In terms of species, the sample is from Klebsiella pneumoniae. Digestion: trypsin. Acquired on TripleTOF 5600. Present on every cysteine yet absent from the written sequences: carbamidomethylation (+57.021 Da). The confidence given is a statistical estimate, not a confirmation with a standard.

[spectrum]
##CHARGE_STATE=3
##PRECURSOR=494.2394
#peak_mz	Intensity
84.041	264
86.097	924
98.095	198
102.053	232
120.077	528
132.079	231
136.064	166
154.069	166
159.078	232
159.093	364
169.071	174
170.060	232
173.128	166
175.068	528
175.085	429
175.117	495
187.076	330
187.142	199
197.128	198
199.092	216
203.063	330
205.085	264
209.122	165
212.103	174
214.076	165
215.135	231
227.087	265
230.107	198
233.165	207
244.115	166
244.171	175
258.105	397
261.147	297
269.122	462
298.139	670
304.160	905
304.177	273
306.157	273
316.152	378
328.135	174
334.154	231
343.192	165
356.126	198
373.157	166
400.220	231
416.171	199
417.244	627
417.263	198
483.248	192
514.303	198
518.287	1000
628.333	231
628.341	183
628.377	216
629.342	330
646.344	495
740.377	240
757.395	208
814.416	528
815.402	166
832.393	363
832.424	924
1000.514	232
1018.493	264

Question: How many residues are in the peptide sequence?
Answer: 12 residues in total.

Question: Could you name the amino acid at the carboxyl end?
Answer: Arginine, i.e. R.

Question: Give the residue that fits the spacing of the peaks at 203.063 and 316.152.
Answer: The distance between the peaks is 113.089, which fits the residue mass of leucine or isoleucine (L/I), 113.084.

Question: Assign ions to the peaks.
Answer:
mz,ion
175.117,y1
304.160,y2
417.244,y3
518.287,y4
646.344,y5
832.424,y7
1018.493,y8
203.063,b2
316.152,b3
400.220,y3-NH3
628.341,y5-H2O
757.395,y6-H2O
814.416,y7-H2O
815.402,y7-NH3
298.139,b3-H2O
175.068,a2
258.105,EQ internal
306.157,FW-CO internal
334.154,FW internal
86.097,immonium L/I
102.053,immonium E
159.093,immonium W

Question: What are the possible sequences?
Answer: DSLFWGEQTIER 0.99

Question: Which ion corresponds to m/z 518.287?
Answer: m/z 518.287 represents y4, namely the last 4 residues (TIER), charge 1+.

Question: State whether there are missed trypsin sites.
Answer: None were missed.